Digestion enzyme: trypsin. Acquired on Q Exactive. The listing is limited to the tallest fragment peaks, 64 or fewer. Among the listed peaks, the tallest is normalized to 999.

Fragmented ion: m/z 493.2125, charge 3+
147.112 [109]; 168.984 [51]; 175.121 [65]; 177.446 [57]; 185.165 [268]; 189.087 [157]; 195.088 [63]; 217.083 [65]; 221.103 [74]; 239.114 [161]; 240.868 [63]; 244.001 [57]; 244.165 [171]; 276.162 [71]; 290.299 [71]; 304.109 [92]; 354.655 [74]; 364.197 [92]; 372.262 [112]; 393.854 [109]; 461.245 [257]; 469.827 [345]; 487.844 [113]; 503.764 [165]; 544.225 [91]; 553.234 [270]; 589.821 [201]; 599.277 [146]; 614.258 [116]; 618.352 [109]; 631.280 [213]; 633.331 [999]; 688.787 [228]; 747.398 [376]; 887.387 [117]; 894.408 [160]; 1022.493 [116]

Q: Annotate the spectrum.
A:
175.12	y1+
276.16	y2+
887.39	y7+
553.23	y9++
631.28	y11++
688.79	y12++
217.08	b2+
544.23	y9-H2O++
599.28	y11-CH4SO++
189.09	a2+

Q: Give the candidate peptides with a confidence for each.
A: TDGVM[Oxidation]ATHDEETR
Chance of being right: 0.99

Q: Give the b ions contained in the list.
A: b2.